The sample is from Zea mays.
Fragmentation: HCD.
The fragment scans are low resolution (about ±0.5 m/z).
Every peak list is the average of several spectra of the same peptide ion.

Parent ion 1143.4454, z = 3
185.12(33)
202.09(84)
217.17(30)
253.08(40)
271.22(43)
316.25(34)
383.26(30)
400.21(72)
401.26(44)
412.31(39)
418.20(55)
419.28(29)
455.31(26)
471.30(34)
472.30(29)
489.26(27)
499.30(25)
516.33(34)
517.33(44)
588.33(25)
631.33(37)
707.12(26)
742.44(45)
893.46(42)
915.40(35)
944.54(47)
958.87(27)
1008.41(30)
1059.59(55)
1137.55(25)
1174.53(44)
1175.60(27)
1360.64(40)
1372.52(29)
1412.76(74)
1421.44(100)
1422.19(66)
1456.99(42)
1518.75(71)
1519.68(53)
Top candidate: NSSEVAPSTDDDFDDEWGTWDDSDNTDHQK, probability 90%
Modifications: none
Explained peaks:
- y24^2+, 1421.44
- b2, 202.09
- b4-18, 400.21
- y13, 1518.75
- y9, 1059.59
- b4, 418.20
- y13 isotope, 1519.68
- y8, 944.54
- y6, 742.44
- y10, 1174.53
- b5, 517.33
- b3-18, 271.22
- y25^2+, 1456.99
- y11, 1360.64
- y3, 412.31
- y23^3+, 915.40
- b2-17, 185.12
- y23^2+, 1372.52
- a5, 489.26
- y10 isotope, 1175.60
- b5-18, 499.30
- prec-18^3+, 1137.55
- b6, 588.33